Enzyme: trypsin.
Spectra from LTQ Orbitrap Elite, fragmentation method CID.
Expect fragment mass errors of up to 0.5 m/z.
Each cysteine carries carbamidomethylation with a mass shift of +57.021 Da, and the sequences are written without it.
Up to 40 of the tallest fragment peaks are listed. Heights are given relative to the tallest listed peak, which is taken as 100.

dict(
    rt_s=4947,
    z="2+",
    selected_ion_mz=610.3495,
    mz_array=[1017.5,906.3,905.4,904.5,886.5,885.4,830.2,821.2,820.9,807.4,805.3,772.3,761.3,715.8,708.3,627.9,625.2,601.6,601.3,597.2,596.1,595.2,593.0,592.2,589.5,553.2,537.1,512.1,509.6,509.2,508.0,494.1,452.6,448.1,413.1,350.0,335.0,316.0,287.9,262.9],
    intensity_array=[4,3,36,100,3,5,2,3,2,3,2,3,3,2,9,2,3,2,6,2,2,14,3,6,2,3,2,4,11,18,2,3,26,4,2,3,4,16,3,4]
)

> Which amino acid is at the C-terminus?
Lysine (K).

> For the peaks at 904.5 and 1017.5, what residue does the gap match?
Spacing 113.0 -> leucine or isoleucine (L/I), residue mass 113.1.

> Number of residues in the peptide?
11 residues in total.

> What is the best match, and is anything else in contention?
- SDIPVIFLTSK	firm, 99%

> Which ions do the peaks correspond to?
mz,ion
335.0,y3
448.1,y4
595.2,y5
708.3,y6
807.4,y7
904.5,y8
452.6,y8 2+
1017.5,y9
509.2,y9 2+
316.0,b3
413.1,b4
512.1,b5
625.2,b6
772.3,b7
885.4,b8
494.1,b5-H2O
287.9,a3
601.3,parent-H2O 2+
596.1,y5 M+1
905.4,y8 M+1